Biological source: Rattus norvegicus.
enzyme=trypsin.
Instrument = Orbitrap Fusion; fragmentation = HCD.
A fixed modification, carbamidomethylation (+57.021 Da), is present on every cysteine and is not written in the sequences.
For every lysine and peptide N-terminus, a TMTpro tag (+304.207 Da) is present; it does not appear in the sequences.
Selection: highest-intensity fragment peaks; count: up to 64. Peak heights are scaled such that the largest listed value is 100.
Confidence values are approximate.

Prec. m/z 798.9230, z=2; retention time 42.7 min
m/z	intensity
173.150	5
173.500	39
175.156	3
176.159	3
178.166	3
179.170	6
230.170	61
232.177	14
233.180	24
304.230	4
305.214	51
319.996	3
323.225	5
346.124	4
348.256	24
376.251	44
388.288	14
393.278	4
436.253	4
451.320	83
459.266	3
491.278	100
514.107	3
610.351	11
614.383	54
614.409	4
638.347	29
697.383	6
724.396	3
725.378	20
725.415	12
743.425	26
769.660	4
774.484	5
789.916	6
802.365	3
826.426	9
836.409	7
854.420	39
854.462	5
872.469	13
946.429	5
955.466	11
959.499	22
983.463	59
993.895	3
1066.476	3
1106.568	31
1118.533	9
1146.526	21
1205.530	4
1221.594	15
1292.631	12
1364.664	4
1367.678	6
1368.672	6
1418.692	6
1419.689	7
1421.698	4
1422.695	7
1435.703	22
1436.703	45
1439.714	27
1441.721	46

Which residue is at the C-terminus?
K (lysine).

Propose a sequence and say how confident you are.
  ADFSEEYK: almost certain

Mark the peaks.
305.214 tag ion, 346.124 int SEE, 348.256 a1, 376.251 b1, 451.320 y1, 491.278 b2, 610.351 a3, 614.383 y2, 638.347 b3, 697.383 a4, 725.378 b4, 725.415 y3-H2O, 743.425 y3, 789.916 p-H2O++, 826.426 a5, 836.409 b5-H2O, 854.420 b5, 854.462 y4-H2O, 872.469 y4, 955.466 a6, 959.499 y5, 983.463 b6, 1106.568 y6, 1118.533 a7, 1146.526 b7, 1221.594 y7

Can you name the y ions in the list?
y1, y2, y3, y4, y5, y6 and y7.

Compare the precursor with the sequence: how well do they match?
Referenced to the computed m/z of 798.9237, the error is -0.9 ppm.

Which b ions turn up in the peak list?
b1, b2, b3, b4, b5, b6 and b7.